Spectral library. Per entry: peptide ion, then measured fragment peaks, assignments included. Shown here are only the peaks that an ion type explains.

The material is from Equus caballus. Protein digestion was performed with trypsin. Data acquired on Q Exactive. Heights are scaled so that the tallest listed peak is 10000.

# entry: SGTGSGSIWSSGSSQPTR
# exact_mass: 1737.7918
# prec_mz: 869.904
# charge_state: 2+
mass & Height & assignment \\
145.061 & 699 & b2 \\
175.119 & 1383 & y1 \\
228.098 & 618 & b3-H2O \\
246.108 & 840 & b3 \\
285.119 & 946 & b4-H2O \\
356.193 & 1088 & y3-NH3 \\
372.151 & 749 & b5-H2O \\
373.219 & 2837 & y3 \\
429.173 & 798 & b6-H2O \\
516.204 & 1472 & b7-H2O \\
588.310 & 708 & y5 \\
629.290 & 933 & b8-H2O \\
675.339 & 569 & y6 \\
732.360 & 1820 & y7 \\
819.396 & 2791 & y8 \\
906.426 & 6099 & y9 \\
1074.488 & 669 & y10-H2O \\
1092.506 & 10000 & y10 \\
1205.592 & 2325 & y11 \\
1292.621 & 1266 & y12 \\
1349.642 & 1875 & y13 \\
1436.670 & 875 & y14 \\
Estimated confidence: 99%

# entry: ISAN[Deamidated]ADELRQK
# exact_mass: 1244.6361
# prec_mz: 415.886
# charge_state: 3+
mass & Height & assignment \\
102.055 & 1010 & imm(E) \\
129.102 & 2756 & y1-H2O \\
130.086 & 1469 & y1-NH3 \\
131.082 & 10000 & int. SA-CO \\
141.066 & 1830 & int. SA-H2O \\
147.113 & 2021 & y1 \\
159.076 & 9604 & int. SA \\
173.128 & 4294 & a2 \\
183.113 & 904 & b2-H2O \\
187.071 & 3789 & int. AN[Deamidated] \\
201.123 & 1885 & b2 \\
245.077 & 867 & int. DE \\
302.098 & 1340 & int. N[Deamidated]AD \\
328.198 & 695 & y5-H2O++ \\
394.717 & 1231 & y6++ \\
430.235 & 3167 & y7++ \\
431.271 & 1689 & y3 \\
487.748 & 4001 & y8++ \\
514.261 & 887 & y9-H2O++ \\
523.266 & 950 & y9++ \\
527.330 & 808 & y4-NH3 \\
544.356 & 3899 & y4 \\
566.782 & 684 & y10++ \\
655.387 & 833 & y5-H2O \\
673.399 & 3528 & y5 \\
771.401 & 1133 & y6-NH3 \\
788.425 & 5430 & y6 \\
859.462 & 2571 & y7 \\
957.466 & 854 & y8-NH3 \\
974.490 & 3647 & y8 \\
Estimated confidence: 99%